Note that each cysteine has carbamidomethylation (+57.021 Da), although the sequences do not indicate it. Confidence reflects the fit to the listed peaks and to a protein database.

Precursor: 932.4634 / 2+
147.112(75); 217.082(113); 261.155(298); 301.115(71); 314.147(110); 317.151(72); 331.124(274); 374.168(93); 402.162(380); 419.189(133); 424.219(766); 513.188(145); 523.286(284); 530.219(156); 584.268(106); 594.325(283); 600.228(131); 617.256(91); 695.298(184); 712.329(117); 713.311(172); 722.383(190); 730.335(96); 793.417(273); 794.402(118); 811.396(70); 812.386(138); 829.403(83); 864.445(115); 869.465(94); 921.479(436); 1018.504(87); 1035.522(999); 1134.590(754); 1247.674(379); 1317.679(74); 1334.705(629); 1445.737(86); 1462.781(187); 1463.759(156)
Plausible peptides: {"TDNAQSLVNGAAQAVYNK": 0.99}
Monoisotopic mass: 1862.9123 Da | From protein: C-phycocyanin alpha subunit (cpcA, Q54715) | Location: 45-62 | Cleavage: one end was not made by the enzyme
Interpreted peaks:
147.112  y(1)
217.082  b(2)
261.155  y(2)
301.115  int. DNA
314.147  int. NAQ
331.124  b(3)
374.168  a(4)
402.162  b(4)
424.219  y(3)
513.188  b(5)-NH3
523.286  y(4)
530.219  b(5)
594.325  y(5)
600.228  b(6)-NH3
617.256  b(6)
712.329  b(7)-H2O
713.311  b(7)-NH3
722.383  y(6)
730.335  b(7)
793.417  y(7)
811.396  b(8)-H2O
829.403  b(8)
921.479  y(9)
1035.522  y(10)
1134.590  y(11)
1247.674  y(12)
1317.679  y(13)-NH3
1334.705  y(13)
1445.737  y(14)-NH3

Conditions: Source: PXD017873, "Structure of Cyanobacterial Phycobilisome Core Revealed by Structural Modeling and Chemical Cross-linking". Taxonomy: Synechocystis sp. PCC 6803 substr. GT-S. The protease used was trypsin. The mass spectrometer was Q Exactive HF.